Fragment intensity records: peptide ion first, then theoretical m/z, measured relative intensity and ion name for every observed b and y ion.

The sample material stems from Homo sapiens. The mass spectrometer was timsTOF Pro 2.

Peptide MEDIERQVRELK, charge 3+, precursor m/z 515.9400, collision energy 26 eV
772.468 : 251 <y6+>
707.886 : 908 <y11++>
700.354 : 383 <b11++>
643.812 : 362 <b10++>
643.365 : 999 <y10++>
618.244 : 428 <b5+>
585.851 : 285 <y9++>
579.290 : 271 <b9++>
545.341 : 251 <y4+>
376.117 : 202 <b3+>
261.090 : 372 <b2+>
260.197 : 498 <y2+>

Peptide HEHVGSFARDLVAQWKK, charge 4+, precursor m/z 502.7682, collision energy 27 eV
872.535 : 140 <y7+>
774.389 : 566 <b14++>
753.415 : 840 <y13++>
710.360 : 597 <b13++>
674.841 : 914 <b12++>
660.383 : 609 <y5+>
625.307 : 755 <b11++>
568.765 : 999 <b10++>
503.236 : 591 <b4+>
494.285 : 432 <y8++>
404.168 : 603 <b3+>

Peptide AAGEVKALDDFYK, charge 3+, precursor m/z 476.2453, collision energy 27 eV
1227.626 : 421 <y10+>
999.515 : 322 <y8+>
871.420 : 401 <y7+>
800.383 : 519 <y6+>
687.298 : 309 <y5+>
678.346 : 999 <y12++>
642.827 : 598 <y11++>
572.271 : 545 <y4+>
549.795 : 151 <y9++>
457.245 : 506 <y3+>

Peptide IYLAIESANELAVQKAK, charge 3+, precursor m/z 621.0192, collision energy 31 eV
1287.690 : 281 <y12+>
1158.648 : 104 <y11+>
1071.616 : 208 <y10+>
1000.579 : 154 <y9+>
975.515 : 293 <b9+>
886.536 : 259 <y8+>
874.483 : 617 <y16++>
861.472 : 231 <b8+>
792.951 : 517 <y15++>
757.493 : 571 <y7+>
736.409 : 633 <y14++>
700.891 : 999 <y13++>
644.409 : 324 <y6+>
644.349 : 428 <y12++>
579.828 : 478 <y11++>
573.372 : 212 <y5+>
474.303 : 424 <y4+>
461.276 : 393 <b4+>
390.239 : 174 <b3+>
277.155 : 420 <b2+>

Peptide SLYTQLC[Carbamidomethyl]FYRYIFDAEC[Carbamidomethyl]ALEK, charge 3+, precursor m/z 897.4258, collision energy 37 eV
1245.577 : 999 <y19++>
1208.061 : 625 <b19++>
1164.045 : 575 <y18++>
1113.522 : 992 <y17++>
1082.482 : 439 <y9+>
1049.492 : 913 <y16++>
1035.985 : 65 <b16++>
1013.476 : 762 <b8+>
992.950 : 776 <y15++>
971.464 : 323 <b15++>
935.414 : 625 <y8+>
878.432 : 639 <b13++>
839.401 : 668 <y13++>
820.387 : 331 <y7+>
748.356 : 597 <b11++>
706.377 : 582 <b6+>
666.824 : 970 <b10++>
593.293 : 647 <b5+>
541.745 : 237 <y9++>

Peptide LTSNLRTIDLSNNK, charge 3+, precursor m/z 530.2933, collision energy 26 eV
1328.717 : 55 <b12+>
1014.558 : 108 <b9+>
904.473 : 81 <y8+>
899.531 : 55 <b8+>
803.426 : 64 <y7+>
786.447 : 120 <b7+>
738.394 : 591 <y13++>
690.342 : 133 <y6+>
687.870 : 999 <y12++>
685.399 : 49 <b6+>
644.354 : 208 <y11++>
587.333 : 103 <y10++>
575.315 : 125 <y5+>
529.298 : 96 <b5+>
507.783 : 152 <b9++>
462.231 : 86 <y4+>
416.214 : 87 <b4+>
375.199 : 84 <y3+>

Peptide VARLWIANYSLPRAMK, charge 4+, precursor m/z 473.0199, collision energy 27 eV
1150.604 : 136 <y10+>
1079.567 : 217 <y9+>
965.524 : 195 <y8+>
924.541 : 220 <b8+>
895.498 : 58 <y15++>
810.498 : 342 <b7+>
802.460 : 999 <y7+>
739.461 : 256 <b6+>
715.428 : 509 <y6+>
632.348 : 334 <y11++>
626.377 : 568 <b5+>
602.344 : 718 <y5+>
575.805 : 287 <y10++>
540.287 : 370 <y9++>
483.266 : 398 <y8++>
462.774 : 353 <b8++>
440.298 : 170 <b4+>
370.234 : 58 <b6++>
358.218 : 309 <y6++>
327.214 : 211 <b3+>
301.676 : 442 <y5++>

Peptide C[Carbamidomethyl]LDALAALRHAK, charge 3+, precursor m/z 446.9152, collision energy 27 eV
950.589 : 272 <y9+>
879.552 : 533 <y8+>
766.468 : 150 <y7+>
695.431 : 749 <y6+>
624.394 : 316 <y5+>
589.854 : 638 <y11++>
561.298 : 389 <b10++>
533.312 : 638 <y10++>
511.310 : 450 <y4+>
355.209 : 183 <y3+>
348.219 : 999 <y6++>

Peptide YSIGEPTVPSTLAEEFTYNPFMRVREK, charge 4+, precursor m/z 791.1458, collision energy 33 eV
1445.716 : 71 <b14+>
1316.673 : 336 <b13+>
1306.662 : 199 <y22++>
1258.136 : 196 <y21++>
1245.636 : 217 <b12+>
1207.612 : 324 <y20++>
1158.078 : 482 <y19++>
1132.552 : 315 <b11+>
1109.552 : 333 <y18++>
1066.036 : 149 <y17++>
1062.588 : 86 <y8+>
1031.504 : 164 <b10+>
1015.512 : 461 <y16++>
958.970 : 999 <y15++>
944.472 : 214 <b9+>
923.451 : 458 <y14++>
858.930 : 392 <y13++>
847.420 : 666 <b8+>
794.409 : 616 <y12++>
748.351 : 339 <b7+>
720.874 : 523 <y11++>
670.351 : 345 <y10++>
647.304 : 116 <b6+>
588.819 : 559 <y9++>
550.251 : 710 <b5+>
531.797 : 485 <y8++>
421.208 : 312 <b4+>
364.187 : 202 <b3+>
251.103 : 395 <b2+>

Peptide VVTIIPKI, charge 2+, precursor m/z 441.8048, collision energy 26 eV
783.534 : 614 <y7+>
684.465 : 740 <y6+>
583.418 : 415 <y5+>
470.334 : 999 <y4+>
357.250 : 680 <y3+>
260.197 : 373 <y2+>

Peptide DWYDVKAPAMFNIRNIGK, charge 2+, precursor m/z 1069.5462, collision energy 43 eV
1459.820 : 849 <y13+>
1331.725 : 475 <y12+>
1260.688 : 512 <y11+>
975.457 : 674 <b8+>
878.404 : 350 <b7+>
580.204 : 999 <b4+>

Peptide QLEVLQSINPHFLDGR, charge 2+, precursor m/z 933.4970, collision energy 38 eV
1155.591 : 943 <y10+>
911.520 : 698 <b8+>
841.432 : 753 <y7+>
460.251 : 698 <y4+>
347.167 : 999 <y3+>